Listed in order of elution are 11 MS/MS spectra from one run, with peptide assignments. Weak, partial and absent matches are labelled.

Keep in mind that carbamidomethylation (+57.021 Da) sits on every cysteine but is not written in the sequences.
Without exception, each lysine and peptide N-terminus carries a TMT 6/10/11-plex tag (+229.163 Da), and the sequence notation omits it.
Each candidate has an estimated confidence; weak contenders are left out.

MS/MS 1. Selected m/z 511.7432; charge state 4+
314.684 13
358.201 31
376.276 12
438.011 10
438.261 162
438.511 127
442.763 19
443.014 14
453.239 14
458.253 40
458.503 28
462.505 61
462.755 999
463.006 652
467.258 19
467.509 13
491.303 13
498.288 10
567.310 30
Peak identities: 376.276 is y1, 491.303 is y2, 314.684 is y3++, 358.201 is y4++, 467.509 is y9+++, 498.288 is b5++
Sequence: KGS[Phospho]IAS[Phospho]S[Phospho]SHDK
Conf.: 0.50
Other contenders: KGS[Phospho]IASS[Phospho]S[Phospho]HDK, 0.15; KGS[Phospho]IAS[Phospho]SS[Phospho]HDK, 0.10

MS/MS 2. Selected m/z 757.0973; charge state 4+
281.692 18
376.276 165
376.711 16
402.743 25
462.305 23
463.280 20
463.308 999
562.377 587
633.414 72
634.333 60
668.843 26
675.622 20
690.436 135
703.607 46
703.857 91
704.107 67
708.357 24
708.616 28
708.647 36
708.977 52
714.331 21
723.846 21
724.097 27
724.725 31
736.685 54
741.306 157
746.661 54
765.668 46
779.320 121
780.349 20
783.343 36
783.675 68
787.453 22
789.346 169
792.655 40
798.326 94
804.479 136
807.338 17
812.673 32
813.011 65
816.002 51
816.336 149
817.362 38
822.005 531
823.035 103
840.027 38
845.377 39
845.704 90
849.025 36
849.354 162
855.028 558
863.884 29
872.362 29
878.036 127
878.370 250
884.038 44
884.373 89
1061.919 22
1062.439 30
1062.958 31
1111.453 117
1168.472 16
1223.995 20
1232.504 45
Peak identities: 376.276 is y1, 463.308 is y2, 562.377 is y3, 281.692 is y3++, 633.414 is y4, 690.436 is y5, 804.479 is y6, 402.743 is y6++, 634.333 is b7++, 863.884 is b10++, 1061.919 is b13++, 1111.453 is b14++, 741.306 is b14+++, 1168.472 is b15++, 779.320 is b15+++, 798.326 is b16+++, 1232.504 is b17++, 822.005 is b17+++, 855.028 is b18+++, 884.038 is b19+++, 787.453 is y6-NH3, 668.843 is b8-H3PO4++, 1223.995 is b17-NH3++, 884.373 is b19+++ 13C
Sequence: GRKAS[Phospho]NDS[Phospho]YENS[Phospho]DVNGAVSK
Conf.: 0.90
Elemental formula: C108[13C]12H199N31[15N]3O50P3
Explained intensity: 64%
Bond coverage: 9 of 19
Order not shown by the fragments: G1-D7, S8-E10, N11-D13

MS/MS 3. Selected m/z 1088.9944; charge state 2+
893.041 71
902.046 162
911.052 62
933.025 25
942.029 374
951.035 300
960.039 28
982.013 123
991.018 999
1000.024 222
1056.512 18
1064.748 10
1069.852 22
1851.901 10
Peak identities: none
Sequence: S[Phospho]KLS[Phospho]RNYS[Phospho]S[Phospho]K
Conf.: 0.35
Other contenders: S[Phospho]KLS[Phospho]RNY[Phospho]S[Phospho]SK, 0.05; S[Phospho]KLSRNY[Phospho]S[Phospho]S[Phospho]K, 0.05; SKLS[Phospho]RNY[Phospho]S[Phospho]S[Phospho]K, 0.05

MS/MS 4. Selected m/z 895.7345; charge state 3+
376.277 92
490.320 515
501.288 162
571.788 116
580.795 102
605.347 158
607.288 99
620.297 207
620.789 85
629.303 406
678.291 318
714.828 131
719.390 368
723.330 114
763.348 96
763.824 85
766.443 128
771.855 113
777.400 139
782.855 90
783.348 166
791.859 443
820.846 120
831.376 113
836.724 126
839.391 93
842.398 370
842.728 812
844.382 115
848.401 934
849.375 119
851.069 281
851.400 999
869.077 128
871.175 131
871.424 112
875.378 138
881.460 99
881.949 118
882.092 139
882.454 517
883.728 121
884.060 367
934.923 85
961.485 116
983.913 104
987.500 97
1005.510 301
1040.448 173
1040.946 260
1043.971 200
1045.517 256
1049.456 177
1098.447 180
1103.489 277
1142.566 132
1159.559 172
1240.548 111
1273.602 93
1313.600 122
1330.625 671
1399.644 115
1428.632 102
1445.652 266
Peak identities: 376.277 is y1, 490.320 is y2, 605.347 is y3, 719.390 is y4, 882.454 is y5, 1045.517 is y6, 1159.559 is y7, 1273.602 is y8, 1330.625 is y9, 1445.652 is y10, 723.330 is y10++, 791.859 is y11++, 849.375 is y12++, 1043.971 is y15++, 875.378 is b5, 1103.489 is b7, 1240.548 is b8, 678.291 is b9++, 763.824 is b11++, 820.846 is b12++, 983.913 is b14++, 1098.447 is b16++, 1313.600 is y9-NH3, 782.855 is y11-H2O++, 783.348 is y11-NH3++, 501.288 is b3-H3PO4, 777.400 is b5-H3PO4, 1005.510 is b7-H3PO4, 1142.566 is b8-H3PO4, 571.788 is b8-H3PO4++, 629.303 is b9-H3PO4++, 771.855 is b12-H3PO4++, 934.923 is b14-H3PO4++, 1049.456 is b16-H3PO4++
Sequence: T[Phospho]TSFELDHN[Deamidated]GNNYYNDNK
Conf.: 0.90
Elemental formula: C107[13C]8H168N27[15N]2O43P
Explained intensity: 52%
Bond coverage: 14 of 17
Order not shown by the fragments: T1-S3, F4-E5

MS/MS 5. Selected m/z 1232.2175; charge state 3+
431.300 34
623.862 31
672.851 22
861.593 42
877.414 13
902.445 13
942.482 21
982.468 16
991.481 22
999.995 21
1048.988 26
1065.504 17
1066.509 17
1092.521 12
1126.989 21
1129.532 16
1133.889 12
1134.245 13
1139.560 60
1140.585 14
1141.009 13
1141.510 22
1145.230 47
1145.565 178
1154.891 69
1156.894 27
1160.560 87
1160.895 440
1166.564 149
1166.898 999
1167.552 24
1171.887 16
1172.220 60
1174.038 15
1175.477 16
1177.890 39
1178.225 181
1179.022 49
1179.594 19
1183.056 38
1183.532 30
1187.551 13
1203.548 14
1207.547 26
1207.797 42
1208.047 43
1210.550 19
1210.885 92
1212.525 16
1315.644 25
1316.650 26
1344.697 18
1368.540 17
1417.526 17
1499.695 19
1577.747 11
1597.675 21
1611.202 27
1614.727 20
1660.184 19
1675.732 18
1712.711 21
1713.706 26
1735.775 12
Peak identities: 861.593 is y3, 431.300 is y3++, 1344.697 is y7, 672.851 is y7++, 877.414 is y10++, 991.481 is y12++, 1048.988 is y13++, 902.445 is b6, 1065.504 is b7, 1315.644 is b9, 1597.675 is b11, 1712.711 is b12, 1175.477 is b17++, 623.862 is y7-H3PO4++, 942.482 is y12-H3PO4++, 982.468 is y12-H2O++, 999.995 is y13-H3PO4++, 1141.009 is y15-H3PO4++, 1499.695 is b11-H3PO4, 1614.727 is b12-H3PO4, 1210.550 is p-CH4SO+++, 1066.509 is b7 13C, 1141.510 is y15-H3PO4++ 13C, 1210.885 is p-CH4SO+++ 13C, 1316.650 is b9 13C, 1713.706 is b12 13C
Sequence: DESNLNYLHS[Phospho]DDEVFM[Oxidation]DNS[Phospho]SDQKK at M+1
Conf.: 0.50
Other contenders: DESNLNYLHS[Phospho]DDEVFM[Oxidation]DNSS[Phospho]DQKK at M+1, 0.40

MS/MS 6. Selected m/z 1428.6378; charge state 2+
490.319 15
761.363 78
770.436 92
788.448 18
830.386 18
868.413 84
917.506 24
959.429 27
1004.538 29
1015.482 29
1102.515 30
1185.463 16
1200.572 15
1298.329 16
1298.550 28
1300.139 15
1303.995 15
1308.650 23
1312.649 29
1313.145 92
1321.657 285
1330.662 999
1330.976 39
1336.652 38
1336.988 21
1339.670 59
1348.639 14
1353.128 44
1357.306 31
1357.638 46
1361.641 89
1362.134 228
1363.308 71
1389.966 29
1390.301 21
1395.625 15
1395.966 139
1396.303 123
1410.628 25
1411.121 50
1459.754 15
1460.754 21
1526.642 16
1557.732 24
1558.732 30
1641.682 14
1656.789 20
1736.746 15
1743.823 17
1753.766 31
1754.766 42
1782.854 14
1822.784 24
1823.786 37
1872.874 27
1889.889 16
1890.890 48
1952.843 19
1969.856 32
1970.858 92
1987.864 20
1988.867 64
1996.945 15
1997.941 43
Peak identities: 490.319 is y2, 868.413 is y5, 1015.482 is y6, 1102.515 is y7, 1557.732 is y11, 761.363 is b5, 1185.463 is b8, 1298.550 is b9, 1526.642 is b11, 1753.766 is b13, 1987.864 is b15, 770.436 is y5-H3PO4, 917.506 is y6-H3PO4, 1004.538 is y7-H3PO4, 1459.754 is y11-H3PO4, 1996.945 is y15-H3PO4, 830.386 is b6-H3PO4, 959.429 is b7-H3PO4, 1200.572 is b9-H3PO4, 1736.746 is b13-NH3, 1822.784 is b14-H2O, 1889.889 is b15-H3PO4, 1969.856 is b15-H2O, 1460.754 is y11-H3PO4 13C, 1558.732 is y11 13C, 1754.766 is b13 13C, 1823.786 is b14-H2O 13C, 1890.890 is b15-H3PO4 13C, 1970.858 is b15-H2O 13C, 1988.867 is b15 13C, 1997.941 is y15-H3PO4 13C
Sequence: NTSNDS[Phospho]EQINNNLSFPNS[Phospho]NK at M+1
Conf.: 0.98
Elemental formula: C106[13C]8H183N31[15N]2O48P2
Explained intensity: 29%
Bond coverage: 8 of 19
Order not shown by the fragments: N1-D5, S6-Q8, N12-L13, P16-S18, N19-K20

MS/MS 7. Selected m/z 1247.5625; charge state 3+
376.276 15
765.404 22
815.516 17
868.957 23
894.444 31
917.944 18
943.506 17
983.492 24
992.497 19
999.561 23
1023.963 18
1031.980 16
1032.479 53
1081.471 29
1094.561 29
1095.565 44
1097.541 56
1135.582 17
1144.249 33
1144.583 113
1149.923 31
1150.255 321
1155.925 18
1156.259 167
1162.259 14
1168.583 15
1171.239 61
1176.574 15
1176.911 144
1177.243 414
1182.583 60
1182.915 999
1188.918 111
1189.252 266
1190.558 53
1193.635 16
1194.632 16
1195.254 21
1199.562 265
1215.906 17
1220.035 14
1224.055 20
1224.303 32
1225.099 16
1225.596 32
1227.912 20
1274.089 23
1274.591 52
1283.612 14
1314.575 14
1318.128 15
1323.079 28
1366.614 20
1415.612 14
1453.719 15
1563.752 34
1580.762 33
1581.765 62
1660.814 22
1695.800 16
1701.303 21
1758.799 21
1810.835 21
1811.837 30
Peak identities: 376.276 is y1, 765.404 is y4, 894.444 is y5, 1094.561 is y7, 1193.635 is y8, 1580.762 is y11, 1695.800 is y12, 815.516 is b3, 1097.541 is b5, 999.561 is b5-H3PO4, 1031.980 is b11-H3PO4++, 1415.612 is b17-NH3++, 1194.632 is y8 13C, 1581.765 is y11 13C
Sequence: NKNS[Phospho]DKS[Phospho]ET[Phospho]NDEEEVTVEMEEK
Conf.: 0.90
Elemental formula: C134[13C]16H249N32[15N]4O65P3S
Explained intensity: 9%
Bond coverage: 9 of 21
Order not shown by the fragments: N1-N3, S4-D5, K6-N10, T16-V17, M19-E21

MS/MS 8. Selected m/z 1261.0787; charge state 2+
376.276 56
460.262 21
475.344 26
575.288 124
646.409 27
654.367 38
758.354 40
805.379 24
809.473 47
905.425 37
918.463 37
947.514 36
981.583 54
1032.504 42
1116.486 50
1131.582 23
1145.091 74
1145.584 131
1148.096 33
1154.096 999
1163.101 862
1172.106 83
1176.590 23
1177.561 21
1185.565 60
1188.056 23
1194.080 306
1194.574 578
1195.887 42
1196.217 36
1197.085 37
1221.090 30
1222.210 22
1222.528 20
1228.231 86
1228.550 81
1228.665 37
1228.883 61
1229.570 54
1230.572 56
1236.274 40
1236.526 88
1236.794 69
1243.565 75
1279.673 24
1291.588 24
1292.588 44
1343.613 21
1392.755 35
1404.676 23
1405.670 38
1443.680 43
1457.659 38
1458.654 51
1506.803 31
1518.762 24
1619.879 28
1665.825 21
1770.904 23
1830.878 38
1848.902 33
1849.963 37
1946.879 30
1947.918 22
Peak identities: 376.276 is y1, 475.344 is y2, 646.409 is y4, 809.473 is y5, 1177.561 is y8, 1291.588 is y9, 1404.676 is y10, 460.262 is b2, 575.288 is b3, 1116.486 is b7, 1229.570 is b8, 1343.613 is b9, 1457.659 is b10, 758.354 is b5-H3PO4, 905.425 is b6-H3PO4, 1131.582 is b8-H3PO4, 1230.572 is b8 13C, 1292.588 is y9 13C, 1405.670 is y10 13C, 1458.654 is b10 13C
Sequence: TEN[Deamidated]NS[Phospho]FLLNNS[Phospho]SYGNVK at M+1
Conf.: 0.75

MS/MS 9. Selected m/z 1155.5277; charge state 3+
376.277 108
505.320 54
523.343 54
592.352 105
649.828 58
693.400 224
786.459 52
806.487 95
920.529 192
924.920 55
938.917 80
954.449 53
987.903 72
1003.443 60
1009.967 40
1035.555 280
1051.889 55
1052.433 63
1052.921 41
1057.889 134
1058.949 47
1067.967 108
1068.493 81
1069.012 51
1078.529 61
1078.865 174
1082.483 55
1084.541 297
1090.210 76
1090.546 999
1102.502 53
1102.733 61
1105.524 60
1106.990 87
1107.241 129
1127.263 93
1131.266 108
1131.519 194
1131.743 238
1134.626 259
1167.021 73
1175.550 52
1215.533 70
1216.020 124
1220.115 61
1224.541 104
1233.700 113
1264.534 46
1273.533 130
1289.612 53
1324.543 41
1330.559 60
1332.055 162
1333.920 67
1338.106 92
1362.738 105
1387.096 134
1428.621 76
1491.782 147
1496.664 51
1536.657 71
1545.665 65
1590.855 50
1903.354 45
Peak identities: 376.277 is y1, 505.320 is y2, 592.352 is y3, 693.400 is y4, 806.487 is y5, 920.529 is y6, 1035.555 is y7, 1134.626 is y8, 1233.700 is y9, 1362.738 is y10, 1491.782 is y11, 1590.855 is y12, 1215.533 is b16++, 1264.534 is b17-NH3++, 1428.621 is b20-NH3++, 1536.657 is b22-NH3++
Sequence: KNS[Phospho]NTVDS[Phospho]S[Phospho]ENVEEVVDNLTSEK
Conf.: 0.30
Other contenders: KNSNT[Phospho]VDS[Phospho]S[Phospho]ENVEEVVDNLTSEK, 0.25; KNS[Phospho]NT[Phospho]VDSS[Phospho]ENVEEVVDNLTSEK, 0.15; KNS[Phospho]NT[Phospho]VDS[Phospho]SENVEEVVDNLTSEK, 0.15

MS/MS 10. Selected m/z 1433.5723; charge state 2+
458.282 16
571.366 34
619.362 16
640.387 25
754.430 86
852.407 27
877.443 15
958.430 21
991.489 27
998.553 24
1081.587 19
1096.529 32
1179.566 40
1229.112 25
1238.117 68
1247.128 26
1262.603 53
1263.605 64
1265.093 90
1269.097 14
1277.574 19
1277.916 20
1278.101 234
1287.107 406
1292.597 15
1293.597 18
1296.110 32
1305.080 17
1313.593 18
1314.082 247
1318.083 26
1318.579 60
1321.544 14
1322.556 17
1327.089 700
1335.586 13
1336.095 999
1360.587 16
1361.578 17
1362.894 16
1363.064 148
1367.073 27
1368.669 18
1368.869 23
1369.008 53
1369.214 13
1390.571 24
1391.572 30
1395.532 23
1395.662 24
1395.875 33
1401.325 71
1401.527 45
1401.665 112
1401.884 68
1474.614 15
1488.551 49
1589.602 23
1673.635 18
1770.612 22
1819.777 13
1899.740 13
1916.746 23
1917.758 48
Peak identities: 619.362 is y3, 877.443 is y5, 991.489 is y6, 1321.544 is y8, 1488.551 is y9, 1589.602 is y10, 1770.612 is y11, 458.282 is b2, 571.366 is b3, 852.407 is b5, 1096.529 is b7, 1390.571 is y9-H3PO4, 1916.746 is y13-H3PO4, 640.387 is b4-H3PO4, 754.430 is b5-H3PO4, 998.553 is b7-H3PO4, 1179.566 is b8-H3PO4, 1360.587 is b9-H2O, 1322.556 is y8 13C, 1391.572 is y9-H3PO4 13C, 1917.758 is y13-H3PO4 13C
Sequence: DILS[Phospho]NPFT[Phospho]TS[Phospho]S[Phospho]YNEENEK
Conf.: 0.60
Other contenders: DILS[Phospho]NPFT[Phospho]TS[Phospho]SY[Phospho]NEENEK, 0.10; DILS[Phospho]NPFT[Phospho]TSS[Phospho]Y[Phospho]NEENEK, 0.05; DILS[Phospho]NPFTT[Phospho]S[Phospho]S[Phospho]YNEENEK, 0.05

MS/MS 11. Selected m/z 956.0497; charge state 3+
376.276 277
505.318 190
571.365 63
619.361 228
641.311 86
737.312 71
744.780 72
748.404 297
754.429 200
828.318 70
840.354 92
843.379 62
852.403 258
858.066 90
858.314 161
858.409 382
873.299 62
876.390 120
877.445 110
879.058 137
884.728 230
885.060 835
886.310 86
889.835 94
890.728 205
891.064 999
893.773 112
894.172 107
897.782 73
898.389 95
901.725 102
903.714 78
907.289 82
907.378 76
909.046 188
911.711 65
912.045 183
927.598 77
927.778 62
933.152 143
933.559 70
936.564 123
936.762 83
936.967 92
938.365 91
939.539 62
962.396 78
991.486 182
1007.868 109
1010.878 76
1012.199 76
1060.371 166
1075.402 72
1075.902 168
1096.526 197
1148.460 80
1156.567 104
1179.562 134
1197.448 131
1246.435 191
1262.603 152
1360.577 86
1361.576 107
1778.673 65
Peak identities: 376.276 is y1, 505.318 is y2, 619.361 is y3, 748.404 is y4, 877.445 is y5, 991.486 is y6, 744.780 is y9++, 1007.868 is y13++, 571.365 is b3, 852.403 is b5, 1096.526 is b7, 754.429 is b5-H3PO4, 1179.562 is b8-H3PO4, 1360.577 is b9-H2O, 1361.576 is b9-H2O 13C
Sequence: DILS[Phospho]NPFT[Phospho]TS[Phospho]S[Phospho]YNEENEK
Conf.: 0.35
Other contenders: DILS[Phospho]NPFT[Phospho]T[Phospho]S[Phospho]SYNEENEK, 0.15; DILS[Phospho]NPFTT[Phospho]S[Phospho]S[Phospho]YNEENEK, 0.15; DILS[Phospho]NPFT[Phospho]T[Phospho]SS[Phospho]YNEENEK, 0.15

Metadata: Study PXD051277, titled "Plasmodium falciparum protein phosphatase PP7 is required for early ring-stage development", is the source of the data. Sample origin: Plasmodium falciparum 3D7. Recorded for this sample: strain: 3D7 DiCre PP7-HA:loxP; material: schizonts (saponin-lysed parasite pellet); medium: RPMI 1640 with Albumax II in human erythrocytes; extract: SMOAC phosphopeptide enrichment, basic reversed-phase fractionation; tmt channels: vehicle (DMSO) vs rapamycin-induced PP7 disruption, 5 each; fraction: fraction 4. The digest was prepared with trypsin. Note that the data were acquired on Orbitrap Eclipse with CID fragmentation.